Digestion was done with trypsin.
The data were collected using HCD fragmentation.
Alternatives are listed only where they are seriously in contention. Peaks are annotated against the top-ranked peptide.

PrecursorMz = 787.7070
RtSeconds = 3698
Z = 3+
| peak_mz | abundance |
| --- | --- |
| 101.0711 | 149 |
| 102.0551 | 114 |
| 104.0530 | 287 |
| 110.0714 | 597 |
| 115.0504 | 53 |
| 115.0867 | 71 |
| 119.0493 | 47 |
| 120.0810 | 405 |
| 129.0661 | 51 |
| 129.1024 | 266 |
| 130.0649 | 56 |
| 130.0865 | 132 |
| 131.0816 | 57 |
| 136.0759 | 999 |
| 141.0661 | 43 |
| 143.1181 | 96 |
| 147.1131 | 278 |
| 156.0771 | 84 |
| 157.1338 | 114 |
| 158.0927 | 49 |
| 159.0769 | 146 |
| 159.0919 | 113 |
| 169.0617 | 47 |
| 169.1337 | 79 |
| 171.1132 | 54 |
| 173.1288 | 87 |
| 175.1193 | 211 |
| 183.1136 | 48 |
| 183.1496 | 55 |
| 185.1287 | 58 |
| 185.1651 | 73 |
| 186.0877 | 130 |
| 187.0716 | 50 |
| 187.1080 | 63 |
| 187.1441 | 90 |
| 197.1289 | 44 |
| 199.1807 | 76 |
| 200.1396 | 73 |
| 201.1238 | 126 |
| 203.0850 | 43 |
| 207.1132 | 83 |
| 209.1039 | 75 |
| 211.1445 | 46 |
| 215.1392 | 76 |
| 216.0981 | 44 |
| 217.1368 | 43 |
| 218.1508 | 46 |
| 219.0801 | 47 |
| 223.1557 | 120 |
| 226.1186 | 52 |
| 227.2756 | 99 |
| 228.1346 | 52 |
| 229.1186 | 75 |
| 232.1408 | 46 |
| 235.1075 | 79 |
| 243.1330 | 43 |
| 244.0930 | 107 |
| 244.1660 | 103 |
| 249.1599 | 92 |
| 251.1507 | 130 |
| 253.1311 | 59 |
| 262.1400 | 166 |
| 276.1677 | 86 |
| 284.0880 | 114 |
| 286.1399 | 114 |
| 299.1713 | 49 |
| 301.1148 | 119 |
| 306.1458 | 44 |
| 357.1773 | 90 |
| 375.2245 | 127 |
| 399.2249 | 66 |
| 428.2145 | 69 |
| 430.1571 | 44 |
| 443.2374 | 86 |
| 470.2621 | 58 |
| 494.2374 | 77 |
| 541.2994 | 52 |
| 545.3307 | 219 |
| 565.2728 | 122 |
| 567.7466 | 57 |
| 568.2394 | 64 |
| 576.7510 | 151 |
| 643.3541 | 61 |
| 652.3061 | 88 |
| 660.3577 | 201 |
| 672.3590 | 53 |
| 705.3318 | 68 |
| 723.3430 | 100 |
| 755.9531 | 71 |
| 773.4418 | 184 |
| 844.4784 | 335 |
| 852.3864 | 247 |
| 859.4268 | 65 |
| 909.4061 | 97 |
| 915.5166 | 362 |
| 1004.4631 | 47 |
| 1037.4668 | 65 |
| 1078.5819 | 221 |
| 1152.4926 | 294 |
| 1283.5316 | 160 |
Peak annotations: 147.1131 is y1, 262.1400 is y2, 375.2245 is y3, 545.3307 is y5, 660.3577 is y6, 773.4418 is y7, 844.4784 is y8, 915.5166 is y9, 1078.5819 is y10, 115.0504 is b2, 244.0930 is b3, 357.1773 is b4, 494.2374 is b5, 565.2728 is b6, 652.3061 is b7, 723.3430 is b8, 852.3864 is b9, 909.4061 is b10, 1037.4668 is b11, 1152.4926 is b12, 576.7510 is b12^2, 1283.5316 is b13, 129.1024 is y1-H2O, 130.0865 is y1-NH3, 705.3318 is b8-H2O, 567.7466 is b12-H2O^2, 568.2394 is b12-NH3^2, 216.0981 is a3, 131.0816 is int. AS-CO, 141.0661 is int. AS-H2O, 143.1181 is int. GL-CO, 157.1338 is int. AI-CO, 158.0927 is int. GQ-CO, 159.0769 is int. AS, 169.0617 is int. GE-H2O, 171.1132 is int. GL, 185.1287 is int. AI, 186.0877 is int. GQ, 187.0716 is int. GE, 201.1238 is int. ID-CO, 207.1132 is int. YA-CO, 209.1039 is int. HA, 215.1392 is int. EI-CO, 223.1557 is int. IH-CO, 229.1186 is int. ID, 235.1075 is int. YA, 243.1330 is int. EI, 251.1507 is int. IH, 286.1399 is int. IDG, 301.1148 is int. GQD, 306.1458 is int. YAA, 399.2249 is int. IDGL, 430.1571 is int. EGQD, 101.0711 is imm. Q, 102.0551 is imm. E, 104.0530 is imm. M, 110.0714 is imm. H, 136.0759 is imm. Y
Sequence: GGEIHASAEGQDMYAAIDGLIDK
Assignment confidence: very high, 99%
Theoretical neutral mass: 2360.0954 Da | Cleavages seen: 20 of 22 | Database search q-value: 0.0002 | Cleavage: one end was not made by the enzyme | Residues the ladder does not order: G19-L20